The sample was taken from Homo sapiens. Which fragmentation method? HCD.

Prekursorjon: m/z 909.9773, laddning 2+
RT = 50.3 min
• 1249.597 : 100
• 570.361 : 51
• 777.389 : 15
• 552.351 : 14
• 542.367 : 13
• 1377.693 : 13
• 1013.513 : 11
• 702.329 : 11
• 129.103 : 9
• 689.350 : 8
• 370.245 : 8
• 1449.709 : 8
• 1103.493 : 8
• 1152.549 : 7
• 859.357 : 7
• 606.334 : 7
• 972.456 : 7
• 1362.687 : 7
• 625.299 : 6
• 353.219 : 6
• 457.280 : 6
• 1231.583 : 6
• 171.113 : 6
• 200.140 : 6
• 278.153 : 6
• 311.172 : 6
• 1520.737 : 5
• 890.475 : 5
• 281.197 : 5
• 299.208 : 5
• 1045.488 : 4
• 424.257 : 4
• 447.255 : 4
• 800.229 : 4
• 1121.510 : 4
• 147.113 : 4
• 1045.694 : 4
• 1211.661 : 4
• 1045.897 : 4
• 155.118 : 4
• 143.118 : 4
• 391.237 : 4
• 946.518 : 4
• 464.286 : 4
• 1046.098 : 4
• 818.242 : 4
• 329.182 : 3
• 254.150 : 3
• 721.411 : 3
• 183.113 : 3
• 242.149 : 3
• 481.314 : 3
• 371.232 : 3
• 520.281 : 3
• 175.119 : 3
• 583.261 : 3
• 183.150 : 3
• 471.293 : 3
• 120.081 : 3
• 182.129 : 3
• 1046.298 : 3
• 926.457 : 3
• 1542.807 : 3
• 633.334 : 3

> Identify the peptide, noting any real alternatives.
KAVASLPPEQMFELMK
ID confidence: near certain, 99%

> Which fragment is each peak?
y1 +K (147.113), y2 +M (278.153), y3 +L (391.237), y4 +E (520.281), y7 +QMF (926.457), y9 +PE (1152.549), y10 +P (1249.597), y10²⁺ (625.299), y11 +L (1362.687), y12 +S (1449.709), y13 +A (1520.737), b2 +KA (200.140), b3 +V (299.208), b4 +A (370.245), b5 +S (457.280), b6 +L (570.361), b9²⁺ +PPE (447.255), y1-H2O (129.103), y10-H2O (1231.583), b2-H2O (182.129), b2-NH3 (183.113), b3-H2O (281.197), b4-NH3 (353.219), b6-H2O (552.351), a6 (542.367), internal AV-CO (143.118), internal AV (171.113), internal AVA (242.149), internal AVAS (329.182), internal VASL (371.232), imm(F) (120.081)

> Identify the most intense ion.
At m/z 1249.597 the ion is y10, which denotes the last 10 residues (PPEQMFELMK), charge 1+.

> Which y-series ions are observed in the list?
y1, y2, y3, y4, y7, y9, y10, y11, y12 and y13.

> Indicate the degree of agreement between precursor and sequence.
The expected m/z is 909.9783, making the error -1.1 ppm.